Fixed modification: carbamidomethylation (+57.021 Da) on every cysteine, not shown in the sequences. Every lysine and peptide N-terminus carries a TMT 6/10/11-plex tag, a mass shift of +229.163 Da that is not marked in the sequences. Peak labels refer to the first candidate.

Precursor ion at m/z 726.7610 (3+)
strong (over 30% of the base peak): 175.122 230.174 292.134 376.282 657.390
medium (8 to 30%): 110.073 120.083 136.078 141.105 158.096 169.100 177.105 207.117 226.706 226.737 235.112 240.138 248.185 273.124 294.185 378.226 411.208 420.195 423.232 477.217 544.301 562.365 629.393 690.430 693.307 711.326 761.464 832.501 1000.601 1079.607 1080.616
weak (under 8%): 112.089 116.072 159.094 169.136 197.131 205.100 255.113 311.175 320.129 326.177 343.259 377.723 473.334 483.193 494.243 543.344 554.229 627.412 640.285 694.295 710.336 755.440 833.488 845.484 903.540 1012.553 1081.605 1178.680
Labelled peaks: y1 (376.282), y2 (562.365), y3 (690.430), y4 (761.464), y5 (832.501), y6 (903.540), y7 (1000.601), b3 (544.301), b4 (657.390), b8 (1079.607), b9 (1178.680), b6-H2O (833.488), a4 (629.393), internal-PAA (240.138), internal-PPV (294.185), internal-PAAA (311.175), internal-PVE (326.177), internal-PPVE (423.232), immonium W (159.094), tag ion (230.174)
Interpretation: QEGLPPVEVPAAAQWK
Match probability: 0.99
PTMs: only the fixed ones
Calculated mass: 2177.2250 Da
Precursor mass error: +16.6 ppm
Share of listed intensity explained: 38%
Bonds covered: 10 of 15
Precursor neutral mass: 2177.261 Da

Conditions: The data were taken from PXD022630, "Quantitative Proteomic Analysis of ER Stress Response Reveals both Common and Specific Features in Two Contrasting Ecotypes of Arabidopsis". Source organism: Arabidopsis thaliana. Sample details: material: whole seedlings. Digestion: trypsin. These are HCD spectra acquired on Q Exactive.